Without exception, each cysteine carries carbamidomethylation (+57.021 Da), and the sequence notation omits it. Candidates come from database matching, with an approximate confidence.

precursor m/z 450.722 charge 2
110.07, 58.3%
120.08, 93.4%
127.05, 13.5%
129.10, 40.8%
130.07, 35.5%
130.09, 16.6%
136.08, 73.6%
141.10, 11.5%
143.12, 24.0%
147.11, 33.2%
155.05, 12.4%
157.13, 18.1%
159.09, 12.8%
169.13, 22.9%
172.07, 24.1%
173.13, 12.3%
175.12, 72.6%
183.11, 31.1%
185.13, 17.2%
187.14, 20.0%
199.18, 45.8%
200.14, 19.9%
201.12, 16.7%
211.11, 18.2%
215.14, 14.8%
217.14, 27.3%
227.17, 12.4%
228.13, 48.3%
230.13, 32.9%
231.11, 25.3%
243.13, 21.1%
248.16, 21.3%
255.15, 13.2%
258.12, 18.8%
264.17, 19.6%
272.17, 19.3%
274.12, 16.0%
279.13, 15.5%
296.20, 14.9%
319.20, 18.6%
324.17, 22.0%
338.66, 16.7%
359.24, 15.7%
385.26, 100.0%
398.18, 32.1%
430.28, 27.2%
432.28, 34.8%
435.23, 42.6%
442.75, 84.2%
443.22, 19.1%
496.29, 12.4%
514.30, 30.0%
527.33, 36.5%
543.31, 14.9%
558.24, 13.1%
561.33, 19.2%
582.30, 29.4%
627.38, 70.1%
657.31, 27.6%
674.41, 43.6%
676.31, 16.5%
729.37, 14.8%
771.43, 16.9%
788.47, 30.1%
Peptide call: GNFFYPR - 0.98
Modifications: none
Calculated mass: 899.4290 Da
Backbone bonds with an ion: 5 of 6
Neutral mass: 899.429 Da
Order not shown by the fragments: G1-N2
Explained peaks: 120.08: immonium F, 136.08: immonium Y, 155.05: b2-NH3, 172.07: b2, 175.12: y1, 255.15: y2-NH3, 272.17: y2, 435.23: y3, 582.30: y4, 729.37: y5

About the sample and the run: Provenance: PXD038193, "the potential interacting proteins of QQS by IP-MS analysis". The sample was sourced from Arabidopsis thaliana. Sample details: material: anthers; time: flower stage 12-15; genotype: QQS overexpression (35S:QQS-GFP); extract: anti-GFP immunoprecipitation. Proteins were proteolysed with trypsin. Measured on LTQ (HCD).